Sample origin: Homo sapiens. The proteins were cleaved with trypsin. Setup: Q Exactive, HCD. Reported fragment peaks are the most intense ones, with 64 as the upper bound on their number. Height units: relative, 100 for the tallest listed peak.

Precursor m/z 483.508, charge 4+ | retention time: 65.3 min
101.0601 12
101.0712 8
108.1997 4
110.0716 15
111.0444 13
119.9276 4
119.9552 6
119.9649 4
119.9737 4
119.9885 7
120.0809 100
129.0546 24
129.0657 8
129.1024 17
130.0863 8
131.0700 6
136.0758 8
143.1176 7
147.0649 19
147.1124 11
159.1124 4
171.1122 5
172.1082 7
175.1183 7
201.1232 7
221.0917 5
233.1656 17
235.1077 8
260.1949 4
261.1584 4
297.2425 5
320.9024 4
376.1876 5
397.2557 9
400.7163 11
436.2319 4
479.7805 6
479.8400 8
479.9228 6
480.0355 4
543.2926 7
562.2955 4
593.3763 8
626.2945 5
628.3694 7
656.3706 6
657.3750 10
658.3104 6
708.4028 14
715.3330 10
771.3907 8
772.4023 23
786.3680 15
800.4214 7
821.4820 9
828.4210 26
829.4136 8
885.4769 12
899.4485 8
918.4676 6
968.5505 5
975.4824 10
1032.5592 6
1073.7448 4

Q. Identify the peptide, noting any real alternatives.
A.
1. AGDLRDTGIFLDLM(+15.99)HLK | 99%

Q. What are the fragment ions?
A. a2 101.0712 | immonium H 110.0716 | immonium F 120.0809 | b2 129.0657 | y1-H2O 129.1024 | y1-NH3 130.0863 | y1 147.1124 | y2 260.1949 | int FLD 376.1876 | y3 397.2557 | y5-CH4SO 593.3763 | y5 657.3750 | y6-CH4SO 708.4028 | y6 772.4023 | b8 786.3680 | y7-CH4SO 821.4820 | y7 885.4769 | b9 899.4485 | y8-CH4SO 968.5505 | y8 1032.5592

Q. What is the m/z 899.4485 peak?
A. The identity of the m/z 899.4485 peak is b9: the first 9 residues (AGDLRDTGI), charge 1+.

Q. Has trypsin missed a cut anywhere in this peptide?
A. The missed-cleavage count is 1, with no cut after R5.

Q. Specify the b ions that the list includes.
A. b2, b8 and b9.